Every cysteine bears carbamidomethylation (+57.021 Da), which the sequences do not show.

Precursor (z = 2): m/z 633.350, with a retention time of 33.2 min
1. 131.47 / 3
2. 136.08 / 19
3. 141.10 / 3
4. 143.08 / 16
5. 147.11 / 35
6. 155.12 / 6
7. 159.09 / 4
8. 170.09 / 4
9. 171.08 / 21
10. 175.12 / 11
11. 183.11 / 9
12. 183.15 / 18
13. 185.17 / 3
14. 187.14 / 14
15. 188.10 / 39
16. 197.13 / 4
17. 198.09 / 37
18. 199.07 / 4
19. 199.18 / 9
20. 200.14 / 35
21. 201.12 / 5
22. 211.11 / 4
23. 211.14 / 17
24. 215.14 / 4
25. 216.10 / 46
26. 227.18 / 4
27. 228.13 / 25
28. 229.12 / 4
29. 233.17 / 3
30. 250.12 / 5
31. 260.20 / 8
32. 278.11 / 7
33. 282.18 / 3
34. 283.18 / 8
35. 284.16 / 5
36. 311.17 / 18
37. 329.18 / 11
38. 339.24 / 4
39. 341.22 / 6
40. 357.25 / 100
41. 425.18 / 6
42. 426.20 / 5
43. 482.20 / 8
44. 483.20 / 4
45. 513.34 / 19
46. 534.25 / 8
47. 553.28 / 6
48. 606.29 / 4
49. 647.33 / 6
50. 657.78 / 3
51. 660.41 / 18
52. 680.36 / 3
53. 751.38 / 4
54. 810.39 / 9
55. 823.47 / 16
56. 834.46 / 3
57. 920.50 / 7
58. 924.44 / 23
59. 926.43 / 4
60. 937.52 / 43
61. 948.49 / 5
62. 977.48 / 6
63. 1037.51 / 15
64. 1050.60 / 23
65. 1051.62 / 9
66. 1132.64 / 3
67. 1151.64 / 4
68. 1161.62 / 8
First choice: NTINYFGVPIK
Conf.: 0.99
Could also be: none found
Modifications: none
Backbone bonds with an ion: 8 of 10
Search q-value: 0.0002
Measured neutral mass: 1264.685 Da
Peak identities:
357.25: y3
216.10: b2
937.52: y8
188.10: a2
198.09: b2-18
200.14: int IN-28
147.11: y1
228.13: int IN
1050.60: y9
136.08: Imm-Y
513.34: y5
183.15: int PI-28
660.41: y6
311.17: b3-18
211.14: int PI
823.47: y7
187.14: int TI-28
329.18: b3
260.20: y2
482.20: int NYFG
278.11: int NY
425.18: int NYF
250.12: int NY-28
426.20: b4-17
197.13: int VP
606.29: b5
339.24: y3-18
215.14: int TI
199.07: b2-17

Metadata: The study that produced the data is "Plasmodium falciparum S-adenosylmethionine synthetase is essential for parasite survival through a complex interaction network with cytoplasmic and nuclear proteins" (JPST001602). Sample conditions: organism: Plasmodium falciparum; strain: NF54; extract: streptavidin pull-down of biotinylated proteins; method: nanoLC-MS/MS Orbitrap Exploris 480 DDA positive mode. Protein cleavage by trypsin. Peptides were fragmented with HCD.